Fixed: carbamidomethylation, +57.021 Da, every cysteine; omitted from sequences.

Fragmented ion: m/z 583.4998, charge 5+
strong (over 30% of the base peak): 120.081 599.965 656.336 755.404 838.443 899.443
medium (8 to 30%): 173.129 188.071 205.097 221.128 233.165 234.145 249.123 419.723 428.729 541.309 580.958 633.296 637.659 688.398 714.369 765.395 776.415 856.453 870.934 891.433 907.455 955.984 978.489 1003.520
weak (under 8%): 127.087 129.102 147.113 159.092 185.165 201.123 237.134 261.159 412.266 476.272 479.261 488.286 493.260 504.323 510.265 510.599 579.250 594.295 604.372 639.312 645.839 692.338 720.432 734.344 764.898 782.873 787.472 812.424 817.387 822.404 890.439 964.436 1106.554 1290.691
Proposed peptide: RLAAEDVTFIGPDTHAIQAMGDKIESK
Confidence in the match: very strong, 99%
Other candidates: none
Formula: C126H205N35O42S
Theoretical neutral mass: 2912.4702 Da
Precursor error: -2.6 ppm
Intensity explained: 81%
Backbone bonds with an ion: 20 of 26
Neutral mass: 2912.463 Da
Residues the ladder does not order: R1-A4, A16-I17, G21-D22, I24-E25
Peak annotations: {"F immonium": 120.081, "b2-NH3^2+": 127.087, "y1-H2O": 129.102, "y1": 147.113, "internal VT-CO": 173.129, "internal VT": 201.123, "internal TF-CO": 221.128, "internal FI-CO": 233.165, "y2": 234.145, "internal TF": 249.123, "internal FI": 261.159, "b4": 412.266, "b8-H2O^2+": 419.723, "b8^2+": 428.729, "y4": 476.272, "b9-H2O^2+": 493.260, "y14^3+": 510.265, "y14^3+ M+1": 510.599, "b5": 541.309, "y16^3+": 580.958, "y17^3+": 599.965, "y5": 604.372, "y18^3+": 637.659, "b6-NH3": 639.312, "y12^2+": 645.839, "b6": 656.336, "y13^2+": 714.369, "b7": 755.404, "y14^2+": 764.898, "y14^2+ M+1": 765.395, "y7": 776.415, "y15^2+": 822.404, "b8-H2O": 838.443, "b8": 856.453, "y16^2+": 870.934, "y17^2+": 899.443, "y8": 907.455, "y18^2+": 955.984, "y9": 978.489, "b9": 1003.520, "y10": 1106.554}

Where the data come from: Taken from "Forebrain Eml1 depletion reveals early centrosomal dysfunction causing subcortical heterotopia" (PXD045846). The biological material was derived from Mus musculus. The study maps the proximity interactome of EML1, a gene linked to subcortical heterotopia, and how it changes with the heterotopia-associated T243A mutation. Neuro2A cells expressing BioID-tagged wild-type EML1 or EML1 T243A, or untransfected control cells, were labelled with biotin, and biotinylated proteins were enriched on streptavidin and identified by LC-MS/MS in three independent sets. Conditions of this sample: strain: Neuro2A; material: cells; genotype: BioID-EML1 wild type; treatment: biotin; dose: 0.05 mM; extract: streptavidin pull-down of biotinylated proteins. Proteolysis was carried out with trypsin. Fragmentation was carried out by HCD, with Q Exactive as the instrument.